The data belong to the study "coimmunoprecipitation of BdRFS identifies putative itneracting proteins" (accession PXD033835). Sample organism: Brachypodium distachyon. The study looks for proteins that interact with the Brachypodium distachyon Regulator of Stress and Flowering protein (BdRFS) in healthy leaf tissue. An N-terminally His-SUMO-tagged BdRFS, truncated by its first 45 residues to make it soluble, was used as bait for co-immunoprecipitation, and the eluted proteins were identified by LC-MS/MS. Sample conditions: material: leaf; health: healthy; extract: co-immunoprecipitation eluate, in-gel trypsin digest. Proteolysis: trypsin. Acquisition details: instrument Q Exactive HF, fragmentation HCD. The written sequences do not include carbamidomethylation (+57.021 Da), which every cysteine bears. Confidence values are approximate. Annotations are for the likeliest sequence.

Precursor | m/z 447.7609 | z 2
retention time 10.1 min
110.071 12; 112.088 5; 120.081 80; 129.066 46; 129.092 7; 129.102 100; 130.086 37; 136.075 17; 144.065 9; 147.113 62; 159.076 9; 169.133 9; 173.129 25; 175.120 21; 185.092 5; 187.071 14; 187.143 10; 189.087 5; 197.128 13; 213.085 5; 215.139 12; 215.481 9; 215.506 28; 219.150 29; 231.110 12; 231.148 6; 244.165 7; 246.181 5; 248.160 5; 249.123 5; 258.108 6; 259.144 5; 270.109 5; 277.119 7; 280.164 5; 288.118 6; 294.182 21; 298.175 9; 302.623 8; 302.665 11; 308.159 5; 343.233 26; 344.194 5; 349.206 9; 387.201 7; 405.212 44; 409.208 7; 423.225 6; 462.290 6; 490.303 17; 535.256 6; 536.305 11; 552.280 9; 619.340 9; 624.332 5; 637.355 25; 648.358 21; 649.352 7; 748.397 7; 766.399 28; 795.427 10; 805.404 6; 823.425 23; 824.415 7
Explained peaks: y1 = 147.113, y2 = 246.181, y3 = 343.233, y4 = 490.303, y5 = 619.340, y6 = 766.399, b3 = 405.212, b4 = 552.280, b6 = 748.397, y1-H2O = 129.102, y1-NH3 = 130.086, b2-NH3 = 259.144, b3-H2O = 387.201, b4-NH3 = 535.256, int FPV = 344.194, imm. F = 120.081
Best match: KFEFPVK
Posterior probability: 99%
Mods: none
Chemical formula: C45H67N9O10
Mass error: +6.9 ppm
Intensity explained: 45%
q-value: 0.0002
Source protein: asparagine--tRNA ligase (BRADI_1g27450v3, I1GUE3)
Residues: 406-412
Taxon: Brachypodium distachyon
Residues the ladder does not order: none